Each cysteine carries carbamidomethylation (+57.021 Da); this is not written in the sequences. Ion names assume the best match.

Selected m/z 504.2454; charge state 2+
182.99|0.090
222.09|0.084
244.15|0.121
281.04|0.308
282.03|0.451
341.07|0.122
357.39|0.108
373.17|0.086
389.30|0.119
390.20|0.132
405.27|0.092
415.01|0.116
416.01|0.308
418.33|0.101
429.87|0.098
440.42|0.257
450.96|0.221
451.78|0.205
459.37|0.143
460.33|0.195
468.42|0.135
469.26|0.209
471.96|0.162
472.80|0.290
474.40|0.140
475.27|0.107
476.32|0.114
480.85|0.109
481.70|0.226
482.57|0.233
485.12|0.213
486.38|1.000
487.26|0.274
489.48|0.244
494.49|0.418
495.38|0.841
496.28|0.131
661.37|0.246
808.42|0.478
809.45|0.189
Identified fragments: [(661.37, "y7"), (808.42, "y8"), (418.33, "b4"), (373.17, "y4-NH3"), (182.99, "b2-NH3"), (390.20, "y4 or a4"), (495.38, "prec-H2O++"), (809.45, "y8 iso1")]
Sequences that fit:
1. AQM(+15.99)AAETAAK 99%
Modifications: oxidation on M3
Chemical formula: C40H70N12O16S
Theoretical neutral mass: 1006.4753 Da
Precursor error: +0.9 ppm
Intensity explained: 24%
Backbone bonds with an ion: 3 of 9
From protein: Small ribosomal subunit protein uS11 (rpsK, P04969)
Location: 65-74
Protein's organism: Bacillus subtilis
Measured neutral mass: 1006.476 Da
Cleavage: one end was not made by the enzyme
Order taken from the database: A1-Q2, A5-K10

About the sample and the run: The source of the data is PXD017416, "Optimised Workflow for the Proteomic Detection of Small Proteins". Sample from Bacillus subtilis subsp. subtilis str. 168. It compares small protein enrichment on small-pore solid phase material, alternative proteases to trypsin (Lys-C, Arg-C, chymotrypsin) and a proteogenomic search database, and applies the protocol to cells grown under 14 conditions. Sample details: strain: 168 trp+; material: cells (intracellular proteins); extract: Lys-C digest; method: LTQ Orbitrap Elite, CID. For digestion, trypsin was used. Fragmentation mode: CID. Expect fragment mass errors of up to 0.5 m/z.